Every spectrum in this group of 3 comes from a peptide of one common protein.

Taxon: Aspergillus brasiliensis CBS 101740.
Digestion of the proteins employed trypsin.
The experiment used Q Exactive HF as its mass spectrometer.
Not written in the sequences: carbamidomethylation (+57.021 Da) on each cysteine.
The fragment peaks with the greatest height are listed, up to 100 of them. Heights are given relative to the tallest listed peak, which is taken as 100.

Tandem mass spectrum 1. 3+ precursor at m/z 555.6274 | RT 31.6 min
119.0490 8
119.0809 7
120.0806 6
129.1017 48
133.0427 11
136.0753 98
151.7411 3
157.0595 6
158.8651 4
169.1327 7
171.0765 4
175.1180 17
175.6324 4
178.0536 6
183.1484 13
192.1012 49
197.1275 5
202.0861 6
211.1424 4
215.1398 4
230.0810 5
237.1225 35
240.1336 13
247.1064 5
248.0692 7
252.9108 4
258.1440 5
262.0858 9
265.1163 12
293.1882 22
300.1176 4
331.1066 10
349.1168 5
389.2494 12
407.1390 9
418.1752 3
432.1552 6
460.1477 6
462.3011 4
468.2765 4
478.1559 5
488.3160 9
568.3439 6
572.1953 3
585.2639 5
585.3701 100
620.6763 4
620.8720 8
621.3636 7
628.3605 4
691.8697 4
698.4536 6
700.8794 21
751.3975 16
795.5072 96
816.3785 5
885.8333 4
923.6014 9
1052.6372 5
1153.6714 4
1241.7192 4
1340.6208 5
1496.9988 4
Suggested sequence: YTCSTEKPIPVTIR
Assignment confidence: 99%
Lower-ranked matches: none
Annotated peaks: 133.0427 immonium C(cam) | 136.0753 immonium Y | 169.1327 int PV-CO | 175.1180 y1 | 183.1484 int PI-CO | 197.1275 int PV | 211.1424 int PI | 215.1398 int TI | 237.1225 a2 | 240.1336 int EK-H2O | 247.1064 b2-H2O | 248.0692 int CS | 258.1440 int EK | 262.0858 int TC | 265.1163 b2 | 293.1882 y5 2+ | 331.1066 int TCS-H2O | 349.1168 int TCS | 389.2494 y3 | 407.1390 b3-H2O | 462.3011 y8 2+ | 468.2765 int EKPI | 478.1559 int CSTE | 488.3160 y4 | 568.3439 y5-NH3 | 585.3701 y5 | 620.8720 y11 2+ | 691.8697 y12-H2O 2+ | 698.4536 y6 | 700.8794 y12 2+ | 751.3975 y13 2+ | 795.5072 y7 | 923.6014 y8 | 1052.6372 y9

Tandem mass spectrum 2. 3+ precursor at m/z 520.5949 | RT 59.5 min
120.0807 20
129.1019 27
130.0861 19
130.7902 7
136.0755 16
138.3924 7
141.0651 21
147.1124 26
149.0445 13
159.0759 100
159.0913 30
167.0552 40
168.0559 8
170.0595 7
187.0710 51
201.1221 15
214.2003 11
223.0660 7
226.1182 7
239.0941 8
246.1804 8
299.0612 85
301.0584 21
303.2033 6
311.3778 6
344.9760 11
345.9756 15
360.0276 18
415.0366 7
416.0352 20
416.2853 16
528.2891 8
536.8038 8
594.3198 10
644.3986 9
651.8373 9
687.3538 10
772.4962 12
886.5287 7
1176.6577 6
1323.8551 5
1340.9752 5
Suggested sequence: DAADDWNKLDLGVK
Assignment confidence: 99%
Lower-ranked matches: none
Annotated peaks: 129.1019 y1-H2O | 130.0861 y1-NH3 | 147.1124 y1 | 159.0759 a2 | 159.0913 immonium W | 187.0710 b2 | 246.1804 y2 | 303.2033 y3 | 416.2853 y4 | 528.2891 y9-NH3 2+ | 536.8038 y9 2+ | 594.3198 y10 2+ | 644.3986 y6 | 651.8373 y11 2+ | 687.3538 y12 2+ | 772.4962 y7 | 886.5287 y8

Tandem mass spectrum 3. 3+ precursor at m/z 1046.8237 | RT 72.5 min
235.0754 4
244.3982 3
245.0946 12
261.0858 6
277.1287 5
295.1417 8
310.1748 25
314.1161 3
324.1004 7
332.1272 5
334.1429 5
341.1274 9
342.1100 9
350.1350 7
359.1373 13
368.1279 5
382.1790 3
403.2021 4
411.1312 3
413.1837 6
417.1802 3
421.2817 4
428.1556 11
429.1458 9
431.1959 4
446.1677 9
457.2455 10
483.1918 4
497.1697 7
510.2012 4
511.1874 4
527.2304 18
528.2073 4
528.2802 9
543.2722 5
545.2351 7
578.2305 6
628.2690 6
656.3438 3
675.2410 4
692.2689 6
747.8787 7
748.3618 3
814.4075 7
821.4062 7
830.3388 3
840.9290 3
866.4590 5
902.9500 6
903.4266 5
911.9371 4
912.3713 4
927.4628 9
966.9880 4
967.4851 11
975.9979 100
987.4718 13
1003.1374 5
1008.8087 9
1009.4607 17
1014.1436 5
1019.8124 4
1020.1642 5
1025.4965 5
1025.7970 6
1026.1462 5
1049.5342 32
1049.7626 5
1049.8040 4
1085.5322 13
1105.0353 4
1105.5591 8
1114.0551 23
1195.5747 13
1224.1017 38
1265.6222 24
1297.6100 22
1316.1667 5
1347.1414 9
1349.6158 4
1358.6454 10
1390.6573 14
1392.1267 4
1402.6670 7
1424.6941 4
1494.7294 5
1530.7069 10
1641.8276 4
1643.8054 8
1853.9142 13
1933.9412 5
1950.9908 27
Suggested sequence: NPM[Oxidation]SVM[Oxidation]GYEFPPLLQTTDRDSAQAFYK
Assignment confidence: 99%
Lower-ranked matches: none
Annotated peaks: 235.0754 int M[Oxidation]S | 245.0946 int PM[Oxidation] | 295.1417 b3-CH4SO | 310.1748 y2 | 314.1161 int PM[Oxidation]S-H2O | 332.1272 int PM[Oxidation]S | 334.1429 int M[Oxidation]SV | 341.1274 b3-H2O | 342.1100 b3-NH3 | 350.1350 int GYE | 359.1373 b3 | 368.1279 int M[Oxidation]GY | 421.2817 int PPLL | 428.1556 b4-H2O | 429.1458 b4-NH3 | 431.1959 int PM[Oxidation]SV | 446.1677 b4 | 457.2455 y3 | 497.1697 int M[Oxidation]GYE | 527.2304 b5-H2O | 528.2073 b5-NH3 | 528.2802 y4 | 543.2722 y9 2+ | 545.2351 b5 | 578.2305 int PM[Oxidation]SVM[Oxidation] | 656.3438 y5 | 675.2410 b6-NH3 | 692.2689 b6 | 814.4075 y7 | 912.3713 b8 | 927.4628 y16 2+ | 966.9880 y17-H2O 2+ | 967.4851 y17-NH3 2+ | 975.9979 y17 2+ | 1008.8087 y26 3+ | 1049.5342 y18 2+ | 1085.5322 y9 | 1105.0353 y19-H2O 2+ | 1105.5591 y19-NH3 2+ | 1114.0551 y19 2+ | 1195.5747 y20 2+ | 1224.1017 y21 2+ | 1297.6100 y22 2+ | 1347.1414 y23 2+ | 1390.6573 y24 2+ | 1402.6670 y12 | 1530.7069 y13 | 1643.8054 y14 | 1853.9142 y16 | 1933.9412 y17-NH3 | 1950.9908 y17

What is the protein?
Peptidase metallopeptidase domain-containing protein (ASPBRDRAFT_36076, A0A1L9UZ32).

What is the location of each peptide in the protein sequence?
YTCSTEKPIPVTIR (62-75), DAADDWNKLDLGVK (127-140), NPMSVMGYEFPPLLQTTDRDSAQAFYK (230-256).

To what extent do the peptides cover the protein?
55/284 residues (19%).